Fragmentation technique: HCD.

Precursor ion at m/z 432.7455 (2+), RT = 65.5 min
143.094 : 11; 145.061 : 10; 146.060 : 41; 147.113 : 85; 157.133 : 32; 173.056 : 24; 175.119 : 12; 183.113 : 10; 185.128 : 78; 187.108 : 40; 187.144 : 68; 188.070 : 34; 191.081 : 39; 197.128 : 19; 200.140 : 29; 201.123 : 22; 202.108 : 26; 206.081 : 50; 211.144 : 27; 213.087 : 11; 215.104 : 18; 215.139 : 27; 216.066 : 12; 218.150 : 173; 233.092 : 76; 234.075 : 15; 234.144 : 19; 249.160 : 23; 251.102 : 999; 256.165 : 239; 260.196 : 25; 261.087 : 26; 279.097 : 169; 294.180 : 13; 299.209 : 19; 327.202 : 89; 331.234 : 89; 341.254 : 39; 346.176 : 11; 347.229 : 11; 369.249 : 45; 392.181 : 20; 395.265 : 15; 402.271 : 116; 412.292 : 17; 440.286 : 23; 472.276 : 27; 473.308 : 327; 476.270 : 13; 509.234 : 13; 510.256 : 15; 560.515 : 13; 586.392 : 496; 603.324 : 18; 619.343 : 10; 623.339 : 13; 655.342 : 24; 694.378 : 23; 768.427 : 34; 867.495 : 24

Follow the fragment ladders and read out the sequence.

Since the precursor at m/z 432.7455 has charge 2+, its neutral mass is 863.476 Da.

y ions, from the C-terminus, starting at water plus a proton (19.018):
y1 147.113: +128.095 = K
y2 218.150: +71.037 = A
y3 331.234: +113.084 = L/I
y4 402.271: +71.037 = A
y5 473.308: +71.037 = A
y6 586.392: +113.084 = L/I
Last y ion to whole peptide (MH+): 278.09 = possibly D + Y, or F + M, or M + M(+15.99) (order not shown)

Start at 1.007 (a proton) and follow the b series from the N-terminus:
b2 279.097: +278.090 = possibly D + Y, or F + M, or M + M(+15.99) (order not shown)
b3 392.181: +113.084 = L/I

Reading, N- to C-terminus: [278.090 Da]LAALAK (unresolved stretches are given as masses). Leu and Ile weigh the same, so both are written L.

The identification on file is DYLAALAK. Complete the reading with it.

278.090: DY, 278.090 by calculation
Total: 863.475 Da calculated, 863.476 Da from the precursor.

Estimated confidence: near certain
Fragment annotation:
147.11  y1
157.13  int LA-CO
185.13  int LA
200.14  y2-H2O
201.12  y2-NH3
218.15  y2
251.10  a2
256.17  int LAA
261.09  b2-H2O
279.10  b2
327.20  int AALA
331.23  y3
369.25  int LAAL
392.18  b3
402.27  y4
473.31  y5
586.39  y6